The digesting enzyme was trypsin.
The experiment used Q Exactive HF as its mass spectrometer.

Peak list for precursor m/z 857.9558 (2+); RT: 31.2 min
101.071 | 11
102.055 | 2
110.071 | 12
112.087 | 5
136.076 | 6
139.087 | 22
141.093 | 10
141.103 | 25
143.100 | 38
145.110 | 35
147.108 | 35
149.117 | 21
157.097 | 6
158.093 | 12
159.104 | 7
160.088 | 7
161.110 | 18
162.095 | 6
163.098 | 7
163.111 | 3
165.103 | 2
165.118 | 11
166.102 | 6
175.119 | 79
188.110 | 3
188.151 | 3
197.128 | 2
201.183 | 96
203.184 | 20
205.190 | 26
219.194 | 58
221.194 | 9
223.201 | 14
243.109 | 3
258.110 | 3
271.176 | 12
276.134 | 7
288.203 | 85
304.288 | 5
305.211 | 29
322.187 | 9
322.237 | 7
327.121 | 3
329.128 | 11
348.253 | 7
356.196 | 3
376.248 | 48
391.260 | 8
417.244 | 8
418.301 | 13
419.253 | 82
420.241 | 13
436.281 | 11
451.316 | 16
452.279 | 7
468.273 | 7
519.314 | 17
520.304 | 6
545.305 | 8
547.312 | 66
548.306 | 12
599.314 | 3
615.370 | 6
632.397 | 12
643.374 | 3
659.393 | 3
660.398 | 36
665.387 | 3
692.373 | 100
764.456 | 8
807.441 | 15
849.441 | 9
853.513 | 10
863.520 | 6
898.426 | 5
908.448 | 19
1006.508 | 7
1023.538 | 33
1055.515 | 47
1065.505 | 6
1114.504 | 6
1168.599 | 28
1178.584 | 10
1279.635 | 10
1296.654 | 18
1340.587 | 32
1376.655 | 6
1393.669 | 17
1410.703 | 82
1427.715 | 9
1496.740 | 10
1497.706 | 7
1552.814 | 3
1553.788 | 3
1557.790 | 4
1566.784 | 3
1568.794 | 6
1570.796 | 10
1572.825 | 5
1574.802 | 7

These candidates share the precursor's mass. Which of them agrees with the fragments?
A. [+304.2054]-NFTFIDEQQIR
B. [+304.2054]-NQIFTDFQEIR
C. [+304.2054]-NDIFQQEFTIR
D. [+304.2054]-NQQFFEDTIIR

Answer: B
b and y ion matches: 5 for A, 14 for B, 5 for C and 7 for D.

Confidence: 0.99
Fragment ions: 175.119 y1+, 288.203 y2+, 417.244 y3+, 545.305 y4+, 692.373 y5+, 908.448 y7+, 1055.515 y8+, 1168.599 y9+, 1296.654 y10+, 419.253 b1+, 547.312 b2+, 660.398 b3+, 1023.538 b6+, 1427.715 b9+, 158.093 y1-NH3+, 271.176 y2-NH3+, 1279.635 y10-NH3+, 643.374 b3-NH3+, 1006.508 b6-NH3+, 1410.703 b9-NH3+, 391.260 a1+, 519.314 a2+, 632.397 a3+, 849.441 parent-NH3++, 258.110 int(QE), 276.134 int(FQ), 101.071 Imm-Q, 102.055 Imm-E, 112.087 Imm-R-NH3, 305.211 tag ion